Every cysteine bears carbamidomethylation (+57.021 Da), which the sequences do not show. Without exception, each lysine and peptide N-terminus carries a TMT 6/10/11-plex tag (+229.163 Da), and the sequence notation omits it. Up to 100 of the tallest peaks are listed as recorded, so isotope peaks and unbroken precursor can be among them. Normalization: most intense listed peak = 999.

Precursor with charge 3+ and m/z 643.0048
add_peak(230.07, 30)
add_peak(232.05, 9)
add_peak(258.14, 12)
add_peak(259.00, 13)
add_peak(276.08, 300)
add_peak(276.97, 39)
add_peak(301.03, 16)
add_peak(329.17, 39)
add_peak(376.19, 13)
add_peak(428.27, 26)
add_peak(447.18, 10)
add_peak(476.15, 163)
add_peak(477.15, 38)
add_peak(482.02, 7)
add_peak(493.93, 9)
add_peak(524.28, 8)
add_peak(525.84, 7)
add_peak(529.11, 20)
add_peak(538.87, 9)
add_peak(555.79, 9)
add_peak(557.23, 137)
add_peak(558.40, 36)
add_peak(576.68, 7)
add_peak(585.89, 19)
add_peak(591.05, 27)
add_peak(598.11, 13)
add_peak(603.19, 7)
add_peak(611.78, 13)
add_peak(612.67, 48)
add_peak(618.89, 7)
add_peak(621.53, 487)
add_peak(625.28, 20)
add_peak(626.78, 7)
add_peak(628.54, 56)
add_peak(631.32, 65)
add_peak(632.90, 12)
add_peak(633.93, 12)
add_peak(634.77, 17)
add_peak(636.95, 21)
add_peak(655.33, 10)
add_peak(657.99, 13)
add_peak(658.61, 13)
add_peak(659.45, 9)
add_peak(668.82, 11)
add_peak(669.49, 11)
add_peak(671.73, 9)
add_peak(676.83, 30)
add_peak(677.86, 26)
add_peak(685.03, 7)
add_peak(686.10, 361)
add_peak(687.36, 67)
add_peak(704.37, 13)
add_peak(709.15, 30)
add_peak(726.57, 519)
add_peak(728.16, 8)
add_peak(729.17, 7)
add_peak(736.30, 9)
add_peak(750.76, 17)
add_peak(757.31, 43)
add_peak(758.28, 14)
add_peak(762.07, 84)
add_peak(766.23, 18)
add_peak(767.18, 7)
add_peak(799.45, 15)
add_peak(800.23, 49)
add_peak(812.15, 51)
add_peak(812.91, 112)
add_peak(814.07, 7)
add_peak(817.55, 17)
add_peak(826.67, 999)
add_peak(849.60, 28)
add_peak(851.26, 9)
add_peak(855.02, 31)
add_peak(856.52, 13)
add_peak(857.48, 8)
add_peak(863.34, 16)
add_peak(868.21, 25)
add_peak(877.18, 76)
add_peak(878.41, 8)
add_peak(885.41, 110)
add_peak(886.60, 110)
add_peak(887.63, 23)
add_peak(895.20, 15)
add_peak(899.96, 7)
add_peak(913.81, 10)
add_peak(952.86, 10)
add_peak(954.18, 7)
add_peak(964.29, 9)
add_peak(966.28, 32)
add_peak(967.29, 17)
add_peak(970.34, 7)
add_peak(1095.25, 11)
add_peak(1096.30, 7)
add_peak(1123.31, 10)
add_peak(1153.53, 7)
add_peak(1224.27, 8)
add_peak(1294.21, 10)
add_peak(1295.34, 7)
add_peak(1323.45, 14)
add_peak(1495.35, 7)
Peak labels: nothing assigned
Best match: unknown

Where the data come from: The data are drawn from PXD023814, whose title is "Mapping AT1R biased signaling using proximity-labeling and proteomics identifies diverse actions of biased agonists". Biological source: Homo sapiens. Experimental condition: material: cells (streptavidin-enriched proximity-labeled proteins); genotype: doxycycline-inducible AT1R-APEX overexpression; extract: biotin-streptavidin enrichment; method: TMT multiplexed labeling, Orbitrap. Proteolysis: trypsin. The technique used to fragment the peptides was CID. Fragments were measured at unit resolution, so match them within 0.5 m/z.